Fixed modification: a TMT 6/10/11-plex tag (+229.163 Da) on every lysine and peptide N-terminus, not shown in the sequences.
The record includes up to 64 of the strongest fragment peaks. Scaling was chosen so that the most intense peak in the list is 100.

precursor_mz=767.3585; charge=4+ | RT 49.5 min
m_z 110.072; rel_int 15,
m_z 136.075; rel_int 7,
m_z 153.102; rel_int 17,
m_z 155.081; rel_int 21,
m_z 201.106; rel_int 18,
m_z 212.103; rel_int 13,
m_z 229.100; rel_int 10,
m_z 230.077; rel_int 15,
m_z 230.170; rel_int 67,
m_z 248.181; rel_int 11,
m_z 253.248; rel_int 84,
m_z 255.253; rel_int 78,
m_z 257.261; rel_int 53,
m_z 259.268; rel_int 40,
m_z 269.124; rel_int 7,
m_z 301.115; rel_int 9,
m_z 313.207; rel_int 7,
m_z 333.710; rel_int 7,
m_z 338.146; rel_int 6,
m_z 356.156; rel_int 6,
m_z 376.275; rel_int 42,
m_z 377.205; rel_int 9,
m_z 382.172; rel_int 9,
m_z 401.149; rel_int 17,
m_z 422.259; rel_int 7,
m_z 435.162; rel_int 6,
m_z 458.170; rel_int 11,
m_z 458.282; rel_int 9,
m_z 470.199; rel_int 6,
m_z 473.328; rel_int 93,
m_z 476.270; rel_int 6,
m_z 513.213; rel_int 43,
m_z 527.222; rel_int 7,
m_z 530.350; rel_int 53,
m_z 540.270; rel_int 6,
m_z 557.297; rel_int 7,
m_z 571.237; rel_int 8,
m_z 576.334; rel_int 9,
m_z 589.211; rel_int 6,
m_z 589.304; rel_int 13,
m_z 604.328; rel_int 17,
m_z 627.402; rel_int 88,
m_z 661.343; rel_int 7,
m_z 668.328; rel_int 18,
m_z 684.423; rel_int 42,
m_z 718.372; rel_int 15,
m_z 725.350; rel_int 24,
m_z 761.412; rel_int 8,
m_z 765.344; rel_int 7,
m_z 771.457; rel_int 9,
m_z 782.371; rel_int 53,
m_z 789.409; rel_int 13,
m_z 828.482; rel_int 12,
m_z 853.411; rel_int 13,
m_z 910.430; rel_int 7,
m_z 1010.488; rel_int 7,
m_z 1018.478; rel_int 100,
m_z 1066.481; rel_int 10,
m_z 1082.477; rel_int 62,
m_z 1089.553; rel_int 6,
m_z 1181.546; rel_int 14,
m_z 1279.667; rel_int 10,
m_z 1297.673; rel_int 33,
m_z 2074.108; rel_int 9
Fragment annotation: imm(Y) at 136.075, int. PG at 155.081, int. PM-CO at 201.106, int. PGG at 212.103, int. PM at 229.100, int. GGD at 230.077, tag ion at 230.170, int. PGGG at 269.124, int. AGGD at 301.115, int. PGGGS at 356.156, y1 at 376.275, b1 at 377.205, int. PMGD at 401.149, int. PMGDG at 458.170, int. PGGGSN at 470.199, y2 at 473.328, b2-CH4SO at 476.270, y3 at 530.350, b2 at 540.270, int. PMGDGM at 589.211, b3-CH4SO at 604.328, y4 at 627.402, b3 at 668.328, y5 at 684.423, b5-CH4SO at 718.372, b4 at 725.350, b5-NH3 at 765.344, y6 at 771.457, b5 at 782.371, b6-CH4SO at 789.409, y7 at 828.482, b6 at 853.411, b7 at 910.430, b9-CH4SO at 1018.478, b9 at 1082.477, b10 at 1181.546, y13-H2O at 1279.667, y13 at 1297.673
Proposed sequence: M[Oxidation]YQGGAGGDVPMGDGMPGGGSNGSGPGPK (99%)
Theoretical neutral mass: 3065.4047 Da
Precursor mass error: +0.1 ppm
Bond coverage: 17 of 28
Observed mass: 3065.405 Da
Stretches of unproven order: G8-D9, P11-M16, P17-N22

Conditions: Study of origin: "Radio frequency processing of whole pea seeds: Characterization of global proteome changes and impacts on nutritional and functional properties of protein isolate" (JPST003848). Taxon: Lathyrus oleraceus subsp. oleraceus. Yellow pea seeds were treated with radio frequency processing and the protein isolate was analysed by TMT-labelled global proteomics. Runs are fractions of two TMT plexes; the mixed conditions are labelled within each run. Recorded for this sample: material: seed protein isolate. Proteins were digested with trypsin. Spectrometer: Q Exactive.